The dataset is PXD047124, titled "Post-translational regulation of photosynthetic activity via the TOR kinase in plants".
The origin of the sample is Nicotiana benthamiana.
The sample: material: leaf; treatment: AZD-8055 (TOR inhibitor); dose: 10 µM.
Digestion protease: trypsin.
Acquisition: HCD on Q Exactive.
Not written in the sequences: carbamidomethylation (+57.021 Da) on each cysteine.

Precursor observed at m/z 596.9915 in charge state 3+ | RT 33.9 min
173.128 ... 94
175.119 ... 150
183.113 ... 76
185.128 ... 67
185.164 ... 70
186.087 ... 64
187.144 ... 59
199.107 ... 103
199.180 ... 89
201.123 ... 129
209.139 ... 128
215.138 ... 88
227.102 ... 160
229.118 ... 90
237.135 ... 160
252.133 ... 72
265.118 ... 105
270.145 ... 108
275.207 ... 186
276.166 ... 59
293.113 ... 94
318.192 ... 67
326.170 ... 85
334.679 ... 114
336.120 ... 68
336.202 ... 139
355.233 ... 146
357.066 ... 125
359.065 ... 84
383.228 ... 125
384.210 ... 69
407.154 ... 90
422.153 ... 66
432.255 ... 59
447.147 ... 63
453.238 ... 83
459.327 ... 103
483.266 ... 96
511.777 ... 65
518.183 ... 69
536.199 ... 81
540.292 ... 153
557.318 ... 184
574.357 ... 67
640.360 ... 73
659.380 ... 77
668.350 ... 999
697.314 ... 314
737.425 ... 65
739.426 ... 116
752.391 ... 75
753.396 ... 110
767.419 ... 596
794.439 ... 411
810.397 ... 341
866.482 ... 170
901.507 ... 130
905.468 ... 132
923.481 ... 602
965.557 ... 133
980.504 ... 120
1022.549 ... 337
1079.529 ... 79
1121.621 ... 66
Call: HVVFGQVVEGYDAIKK
Confidence: 75%
Interpreted peaks:
185.128 → internal AI
186.087 → internal GQ
201.123 → internal VE-28
209.139 → a2
229.118 → internal VE
237.135 → b2
275.207 → y2
318.192 → b3-18
334.679 → b6(2+)
336.120 → internal GYD
336.202 → b3
384.210 → b7(2+)
407.154 → internal GYDA
453.238 → y8-18(2+)
459.327 → y4
483.266 → b4
511.777 → y9(2+)
540.292 → b5
574.357 → y5
640.360 → a6
668.350 → b6
739.426 → a7
767.419 → b7
794.439 → y7
866.482 → b8
905.468 → y8-18
923.481 → y8
1022.549 → y9
1121.621 → y10